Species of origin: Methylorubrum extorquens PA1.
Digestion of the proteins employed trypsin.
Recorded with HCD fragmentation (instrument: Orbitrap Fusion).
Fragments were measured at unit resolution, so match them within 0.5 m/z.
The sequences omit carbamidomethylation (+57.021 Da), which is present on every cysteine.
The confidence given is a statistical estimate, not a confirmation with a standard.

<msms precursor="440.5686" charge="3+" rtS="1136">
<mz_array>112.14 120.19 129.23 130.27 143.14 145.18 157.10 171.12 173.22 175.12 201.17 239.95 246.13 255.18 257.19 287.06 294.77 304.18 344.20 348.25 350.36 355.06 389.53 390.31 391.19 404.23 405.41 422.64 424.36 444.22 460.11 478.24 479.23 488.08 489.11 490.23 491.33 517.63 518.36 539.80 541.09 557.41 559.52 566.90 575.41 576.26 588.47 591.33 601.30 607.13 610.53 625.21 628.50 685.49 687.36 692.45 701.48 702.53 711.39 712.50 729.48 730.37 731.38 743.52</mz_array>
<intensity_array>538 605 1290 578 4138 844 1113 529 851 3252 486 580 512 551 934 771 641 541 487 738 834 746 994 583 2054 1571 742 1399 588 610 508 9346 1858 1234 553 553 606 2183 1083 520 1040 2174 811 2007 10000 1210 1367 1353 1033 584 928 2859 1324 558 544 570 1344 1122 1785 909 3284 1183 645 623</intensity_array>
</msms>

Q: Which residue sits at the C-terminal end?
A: R, arginine.

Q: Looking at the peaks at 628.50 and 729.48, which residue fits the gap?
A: Observed difference: 100.98. Matching residue: threonine (T). Residue mass: 101.05.

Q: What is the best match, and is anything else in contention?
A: AVDRVSTISSER 0.99

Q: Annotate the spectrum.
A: a2+ = 143.14; y1-H2O+ = 157.10; b2+ = 171.12; y1+ = 175.12; y2+ = 304.18; y3+ = 391.19; y4+ = 478.24; y4+ iso1 = 479.23; y10++ = 575.41; y5+ = 591.33; b6+ = 628.50; y6+ = 692.45; b7-H2O+ = 711.39; b7-H2O+ iso1 = 712.50; b7+ = 729.48; b7+ iso1 = 730.37

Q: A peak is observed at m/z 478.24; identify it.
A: The annotation at m/z 478.24 is y4+, which stands for the last 4 residues (SSER), charge 1+.

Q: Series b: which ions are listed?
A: b2, b6 and b7.